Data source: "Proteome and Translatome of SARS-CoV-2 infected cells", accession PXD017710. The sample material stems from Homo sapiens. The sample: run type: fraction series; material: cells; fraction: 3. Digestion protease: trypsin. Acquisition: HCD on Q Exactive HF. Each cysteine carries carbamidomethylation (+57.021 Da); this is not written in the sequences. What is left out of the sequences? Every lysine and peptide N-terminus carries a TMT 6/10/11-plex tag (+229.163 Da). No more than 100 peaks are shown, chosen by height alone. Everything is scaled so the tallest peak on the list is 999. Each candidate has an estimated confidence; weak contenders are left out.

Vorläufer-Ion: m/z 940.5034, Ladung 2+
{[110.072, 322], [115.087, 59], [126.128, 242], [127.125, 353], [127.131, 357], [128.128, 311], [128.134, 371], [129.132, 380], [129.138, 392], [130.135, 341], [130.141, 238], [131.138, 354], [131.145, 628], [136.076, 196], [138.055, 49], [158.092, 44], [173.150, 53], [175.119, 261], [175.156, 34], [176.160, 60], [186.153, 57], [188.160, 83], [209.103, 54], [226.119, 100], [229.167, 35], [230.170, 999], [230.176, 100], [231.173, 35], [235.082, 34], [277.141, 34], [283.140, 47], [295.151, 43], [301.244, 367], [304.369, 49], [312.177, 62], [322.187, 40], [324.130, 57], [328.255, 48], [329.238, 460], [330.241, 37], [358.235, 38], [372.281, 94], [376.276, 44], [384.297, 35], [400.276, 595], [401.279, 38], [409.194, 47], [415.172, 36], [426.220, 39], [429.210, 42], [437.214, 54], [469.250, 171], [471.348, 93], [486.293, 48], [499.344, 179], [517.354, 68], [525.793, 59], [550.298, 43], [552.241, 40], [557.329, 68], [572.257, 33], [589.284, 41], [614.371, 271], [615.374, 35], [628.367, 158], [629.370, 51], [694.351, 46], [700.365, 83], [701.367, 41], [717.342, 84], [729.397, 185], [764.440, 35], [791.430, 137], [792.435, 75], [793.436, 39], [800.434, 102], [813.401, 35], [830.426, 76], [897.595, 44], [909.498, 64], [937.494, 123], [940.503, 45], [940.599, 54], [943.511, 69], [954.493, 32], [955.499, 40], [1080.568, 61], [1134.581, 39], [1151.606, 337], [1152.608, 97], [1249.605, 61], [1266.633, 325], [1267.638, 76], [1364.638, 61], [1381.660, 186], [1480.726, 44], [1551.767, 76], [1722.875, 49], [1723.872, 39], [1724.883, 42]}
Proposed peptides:
1) VAVN[+0.9840]DAHLLQYNHR	99%
Mass error: +1.0 ppm
Share of listed intensity explained: 83%
Cleavages seen: 13 of 13
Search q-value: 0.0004
Neutral mass: 1878.992 Da
Stretches of unproven order: none
Peak labels:
imm H: 110.072
reporter ion: 126.128
reporter ion: 127.125
reporter ion: 127.131
reporter ion: 128.128
reporter ion: 128.134
reporter ion: 129.132
reporter ion: 129.138
reporter ion: 130.135
reporter ion: 130.141
reporter ion: 131.138
reporter ion: 131.145
imm Y: 136.076
y1-NH3: 158.092
y1: 175.119
int. AH: 209.103
intact tag: 230.170
intact tag M+1: 231.173
y2-NH3: 295.151
a1: 301.244
y2: 312.177
int. AHL: 322.187
int. DAH: 324.130
b1: 329.238
b1 M+1: 330.241
a2: 372.281
b2: 400.276
b2 M+1: 401.279
y3-NH3: 409.194
int. YNH: 415.172
y3: 426.220
int. DAHL: 437.214
b7++: 469.250
a3: 471.348
b3: 499.344
b8++: 525.793
y4-NH3: 572.257
y4: 589.284
b4: 614.371
b4 M+1: 615.374
y5: 717.342
b5: 729.397
b6: 800.434
y6-NH3: 813.401
y6: 830.426
a7: 909.498
b7: 937.494
precursor++: 940.503
y7: 943.511
y8: 1080.568
y9-NH3: 1134.581
y9: 1151.606
y9 M+1: 1152.608
y10-NH3: 1249.605
y10: 1266.633
y10 M+1: 1267.638
y11-NH3: 1364.638
y11: 1381.660
y12: 1480.726
y13: 1551.767